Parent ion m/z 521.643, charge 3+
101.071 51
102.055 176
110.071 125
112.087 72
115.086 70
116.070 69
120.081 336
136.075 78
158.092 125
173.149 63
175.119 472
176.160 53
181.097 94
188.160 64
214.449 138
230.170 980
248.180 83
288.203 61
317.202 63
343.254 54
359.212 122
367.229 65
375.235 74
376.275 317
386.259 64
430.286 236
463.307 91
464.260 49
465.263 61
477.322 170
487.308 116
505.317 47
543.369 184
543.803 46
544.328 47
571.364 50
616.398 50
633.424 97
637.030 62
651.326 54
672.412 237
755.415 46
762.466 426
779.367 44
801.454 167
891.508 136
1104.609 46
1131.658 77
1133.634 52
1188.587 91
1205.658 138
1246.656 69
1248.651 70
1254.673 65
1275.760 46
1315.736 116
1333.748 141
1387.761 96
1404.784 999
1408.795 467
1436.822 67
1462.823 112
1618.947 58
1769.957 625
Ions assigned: E immonium 102.06; R-NH3 immonium 112.09; intact tag 230.17; b1 317.20; y1 376.28; b2 430.29; y2 477.32; b3 543.37; b7^2 543.80; y3-NH3 616.40; y3 633.42; b4 672.41; y4 762.47; b5 801.45; y5 891.51; y7 1133.63
Candidates:
* [TMT6plex]-SLLEEERTK[TMT6plex] | confident
PTMs: a TMT 6/10/11-plex tag on the N-terminus and a TMT 6/10/11-plex tag on K9 | Elemental formula: C62[13C]8H121N15[15N]2O22 | Intensity explained: 35% | Taxon: Homo sapiens | Observed mass: 1561.907 Da | Order not fixed by the main ion series: none

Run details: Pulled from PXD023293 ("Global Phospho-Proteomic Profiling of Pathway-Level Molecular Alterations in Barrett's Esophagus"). The analysed material came from Homo sapiens. The sample: material: esophageal biopsy; multiplexed: Barrett's esophagus, paired adjacent normal and non-Barrett's control biopsies. Proteolytic enzyme: trypsin. Tandem mass spectra were obtained on Q Exactive HF-X. Where isotope peaks gave a fragment's charge, it was converted to its singly charged m/z.